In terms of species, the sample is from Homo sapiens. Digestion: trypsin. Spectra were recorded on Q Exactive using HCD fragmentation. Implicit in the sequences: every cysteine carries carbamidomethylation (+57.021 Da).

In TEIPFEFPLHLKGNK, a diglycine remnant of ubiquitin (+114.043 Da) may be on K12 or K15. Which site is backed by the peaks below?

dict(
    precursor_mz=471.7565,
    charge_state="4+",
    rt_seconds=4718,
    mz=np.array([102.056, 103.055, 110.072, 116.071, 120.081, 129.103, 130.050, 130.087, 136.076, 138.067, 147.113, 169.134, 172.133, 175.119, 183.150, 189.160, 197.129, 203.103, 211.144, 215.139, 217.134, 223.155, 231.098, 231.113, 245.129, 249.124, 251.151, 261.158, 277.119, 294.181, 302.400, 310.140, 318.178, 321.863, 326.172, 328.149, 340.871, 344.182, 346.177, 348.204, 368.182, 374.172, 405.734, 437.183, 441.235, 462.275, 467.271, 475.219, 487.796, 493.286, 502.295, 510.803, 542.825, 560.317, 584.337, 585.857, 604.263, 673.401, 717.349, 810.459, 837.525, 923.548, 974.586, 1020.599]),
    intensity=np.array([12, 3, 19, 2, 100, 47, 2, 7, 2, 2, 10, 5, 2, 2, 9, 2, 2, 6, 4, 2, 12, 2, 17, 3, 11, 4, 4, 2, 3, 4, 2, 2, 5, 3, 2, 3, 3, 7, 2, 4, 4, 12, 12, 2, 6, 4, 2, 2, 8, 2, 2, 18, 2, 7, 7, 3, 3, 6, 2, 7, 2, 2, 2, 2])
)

K12 carries the modification: TEIPFEFPLHLK(+114.04)GNK. On the basis of y1 at 147.113 and y3 at 318.178, the site that fits is K12, not K15.

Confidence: 0.99
Identified fragments: imm. E (102.056), imm. H (110.072), imm. F (120.081), y1-H2O (129.103), y1-NH3 (130.087), y1 (147.113), int IP-CO (183.150), a2 (203.103), int IP (211.144), int PF-CO (217.134), int LH-CO (223.155), b2 (231.098), int PF (245.129), int FE-CO (249.124), int LH (251.151), y2 (261.158), int FE (277.119), y3 (318.178), b3-H2O (326.172), y8^3 (340.871), b3 (344.182), int PLH (348.204), int PFE (374.172), y6^2 (405.734), b4 (441.235), y7^2 (462.275), int HLK(+114.04) (493.286), y8^2 (510.803), y4 (560.317), y9^2 (584.337), y5 (673.401), b6 (717.349), y6 (810.459), y7 (923.548), y8 (1020.599)